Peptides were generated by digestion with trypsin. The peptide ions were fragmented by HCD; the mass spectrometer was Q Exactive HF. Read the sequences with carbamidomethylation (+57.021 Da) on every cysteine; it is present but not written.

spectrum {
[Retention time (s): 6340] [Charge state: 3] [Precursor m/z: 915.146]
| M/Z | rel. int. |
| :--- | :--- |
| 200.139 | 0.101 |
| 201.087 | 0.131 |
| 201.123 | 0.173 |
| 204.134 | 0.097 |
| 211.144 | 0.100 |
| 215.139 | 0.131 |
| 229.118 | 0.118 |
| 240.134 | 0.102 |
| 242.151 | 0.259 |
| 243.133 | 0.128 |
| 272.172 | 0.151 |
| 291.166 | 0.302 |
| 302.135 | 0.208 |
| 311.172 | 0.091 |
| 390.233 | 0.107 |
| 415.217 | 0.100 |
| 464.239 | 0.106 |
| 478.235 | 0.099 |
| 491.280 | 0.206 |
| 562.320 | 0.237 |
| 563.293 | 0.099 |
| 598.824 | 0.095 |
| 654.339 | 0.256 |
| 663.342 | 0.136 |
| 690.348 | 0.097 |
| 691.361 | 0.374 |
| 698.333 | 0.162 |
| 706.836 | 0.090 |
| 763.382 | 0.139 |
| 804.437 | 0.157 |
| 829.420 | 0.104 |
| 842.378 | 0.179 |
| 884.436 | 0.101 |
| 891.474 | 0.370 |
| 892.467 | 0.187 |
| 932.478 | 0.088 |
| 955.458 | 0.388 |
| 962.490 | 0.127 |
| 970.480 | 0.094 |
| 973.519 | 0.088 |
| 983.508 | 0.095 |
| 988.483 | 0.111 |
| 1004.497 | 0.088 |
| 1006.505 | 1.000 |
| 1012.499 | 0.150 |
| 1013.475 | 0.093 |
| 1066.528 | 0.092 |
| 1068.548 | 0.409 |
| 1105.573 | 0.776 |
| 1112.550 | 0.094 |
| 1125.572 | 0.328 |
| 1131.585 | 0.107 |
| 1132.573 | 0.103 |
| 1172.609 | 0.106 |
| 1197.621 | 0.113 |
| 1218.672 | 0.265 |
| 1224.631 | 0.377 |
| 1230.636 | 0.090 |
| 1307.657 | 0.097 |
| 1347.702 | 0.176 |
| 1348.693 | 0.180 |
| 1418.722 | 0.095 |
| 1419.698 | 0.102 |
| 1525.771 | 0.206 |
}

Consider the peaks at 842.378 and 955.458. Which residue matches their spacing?
A residue mass of 113.084, that of leucine or isoleucine (L/I), matches the observed gap of 113.080.

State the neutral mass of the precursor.
That works out to 2742.416 Da: (m/z − 1.00728) × 3.

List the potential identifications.
IQADYHNLIGVTAELVDSLEATVSGK
Reliability: 99%

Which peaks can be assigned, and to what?
201.087 is int. AE, 201.123 is int. VT, 204.134 is y2+, 215.139 is int. EL-CO, 242.151 is b2+, 243.133 is int. EL, 291.166 is y3+, 302.135 is int. TAE, 390.233 is y4+, 415.217 is int. TAEL, 478.235 is b8++, 491.280 is y5+, 562.320 is y6+, 563.293 is b10++, 654.339 is b12-H2O++, 663.342 is b12++, 690.348 is b13-NH3++, 691.361 is y7+, 763.382 is b14++, 804.437 is y8+, 829.420 is y17-H2O++, 842.378 is b7+, 891.474 is y9+, 955.458 is b8+, 970.480 is b18++, 988.483 is y10-H2O+, 1006.505 is y10+, 1068.548 is b9+, 1105.573 is y11+, 1125.572 is b10+, 1218.672 is y12+, 1224.631 is b11+, 1307.657 is b12-H2O+, 1347.702 is y13+, 1418.722 is y14+, 1525.771 is b14+

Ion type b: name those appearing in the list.
b2, b7, b8, b9, b10, b11, b12, b14 and b18.

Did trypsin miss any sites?
No, none.